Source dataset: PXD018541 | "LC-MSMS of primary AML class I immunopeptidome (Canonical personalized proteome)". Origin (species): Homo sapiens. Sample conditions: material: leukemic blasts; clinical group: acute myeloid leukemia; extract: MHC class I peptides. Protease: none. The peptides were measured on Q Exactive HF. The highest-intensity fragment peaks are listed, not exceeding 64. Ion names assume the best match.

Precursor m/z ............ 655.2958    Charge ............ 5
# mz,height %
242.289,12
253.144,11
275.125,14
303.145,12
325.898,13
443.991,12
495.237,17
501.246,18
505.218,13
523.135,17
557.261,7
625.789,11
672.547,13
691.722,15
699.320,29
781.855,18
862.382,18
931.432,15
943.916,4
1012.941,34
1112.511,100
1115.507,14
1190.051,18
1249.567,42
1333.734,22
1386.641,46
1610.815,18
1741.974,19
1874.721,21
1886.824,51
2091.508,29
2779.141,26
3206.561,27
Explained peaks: int(HH) 275.125, b2-NH3 303.145, y3 501.246, b10 2+ 699.320, b12 2+ 862.382, b13 2+ 943.916, y8 1112.511, y9 1249.567, y10 1386.641, b13 1886.824
Proposed peptide: YRQYNRDWQSYYYHHPQDRDRYY
ID confidence: 0.90
Mods: none; Calculated mass: 3271.4397 Da; Mass error: +0.9 ppm; Cleavages seen: 6 of 22; Organism: Homo sapiens; Observed mass: 3271.443 Da; Stretches of unproven order: Y1-S10, P16-D20, R21-Y23